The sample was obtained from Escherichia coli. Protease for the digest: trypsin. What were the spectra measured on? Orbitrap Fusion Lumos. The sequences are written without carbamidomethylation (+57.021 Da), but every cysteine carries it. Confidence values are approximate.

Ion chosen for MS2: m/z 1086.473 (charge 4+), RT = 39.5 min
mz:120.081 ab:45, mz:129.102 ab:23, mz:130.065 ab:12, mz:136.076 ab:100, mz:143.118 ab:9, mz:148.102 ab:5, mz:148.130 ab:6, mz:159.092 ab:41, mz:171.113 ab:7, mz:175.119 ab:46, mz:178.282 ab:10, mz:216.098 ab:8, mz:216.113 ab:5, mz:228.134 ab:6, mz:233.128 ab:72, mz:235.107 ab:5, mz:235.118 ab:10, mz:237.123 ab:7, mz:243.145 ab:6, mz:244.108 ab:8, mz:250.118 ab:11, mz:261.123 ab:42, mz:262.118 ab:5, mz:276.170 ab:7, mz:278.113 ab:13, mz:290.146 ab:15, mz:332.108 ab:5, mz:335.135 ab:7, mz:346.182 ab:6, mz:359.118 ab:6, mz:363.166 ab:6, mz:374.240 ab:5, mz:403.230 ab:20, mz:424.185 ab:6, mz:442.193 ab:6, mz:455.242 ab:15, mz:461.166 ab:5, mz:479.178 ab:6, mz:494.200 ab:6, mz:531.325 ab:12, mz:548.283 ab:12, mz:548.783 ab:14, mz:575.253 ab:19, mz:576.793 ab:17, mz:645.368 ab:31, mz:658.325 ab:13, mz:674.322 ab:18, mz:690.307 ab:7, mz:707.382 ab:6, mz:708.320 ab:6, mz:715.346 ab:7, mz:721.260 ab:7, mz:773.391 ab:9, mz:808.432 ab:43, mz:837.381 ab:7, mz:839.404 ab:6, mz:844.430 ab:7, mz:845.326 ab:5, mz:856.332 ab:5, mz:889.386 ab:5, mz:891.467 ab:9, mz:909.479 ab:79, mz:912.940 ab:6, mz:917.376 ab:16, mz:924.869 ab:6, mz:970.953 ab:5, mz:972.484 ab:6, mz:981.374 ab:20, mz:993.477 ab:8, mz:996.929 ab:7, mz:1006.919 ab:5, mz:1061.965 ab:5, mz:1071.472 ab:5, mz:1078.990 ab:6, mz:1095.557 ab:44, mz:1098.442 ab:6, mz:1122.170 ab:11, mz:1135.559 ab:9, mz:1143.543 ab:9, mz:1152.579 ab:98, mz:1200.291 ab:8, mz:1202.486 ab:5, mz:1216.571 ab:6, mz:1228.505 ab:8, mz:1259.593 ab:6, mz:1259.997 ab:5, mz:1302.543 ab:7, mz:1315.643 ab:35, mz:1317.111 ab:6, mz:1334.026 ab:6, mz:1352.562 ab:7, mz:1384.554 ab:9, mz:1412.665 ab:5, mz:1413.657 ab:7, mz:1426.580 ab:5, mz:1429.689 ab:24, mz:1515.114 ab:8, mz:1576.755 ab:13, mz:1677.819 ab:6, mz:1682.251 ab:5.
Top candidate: YLYSMGEHPSTSDQDNSFKTDDFTFNYGWTYNKLDR (confidence 90%)
Molecular formula: C194H268N48O65S
Calculated mass: 4341.8862 Da
Share of listed intensity explained: 61%
Backbone bonds with an ion: 15 of 35
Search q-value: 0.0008
Protein match: Outer membrane protein assembly factor BamA (bamA, P0A942)
Protein positions: 548-583
Species: Escherichia coli
Peak identities:
120.081,immonium F
136.076,immonium Y
159.092,immonium W
175.119,y1
216.113,int(GW-CO)
235.107,int(SF)
235.118,int(HP)
243.145,int(NK)
244.108,int(GW)
250.118,int(NY-CO)
262.118,int(FN)
276.170,int(FK)
278.113,int(NY)
290.146,y2
332.108,int(TDD)
335.135,int(NYG)
359.118,int(DQD)
363.166,int(TFN)
403.230,y3
455.242,y7++
479.178,int(TDDF)
531.325,y4
548.283,y8++
548.783,y8++ iso1
576.793,y9++
645.368,y5
658.325,y10++
715.346,y11++
808.432,y6
839.404,y13++
891.467,y7-H2O
909.479,y7
912.940,y14++
1095.557,y8
1135.559,y9-NH3
1152.579,y9
1259.593,y20++
1315.643,y10
1412.665,y11-NH3
1413.657,y11-NH3 iso1
1429.689,y11
1576.755,y12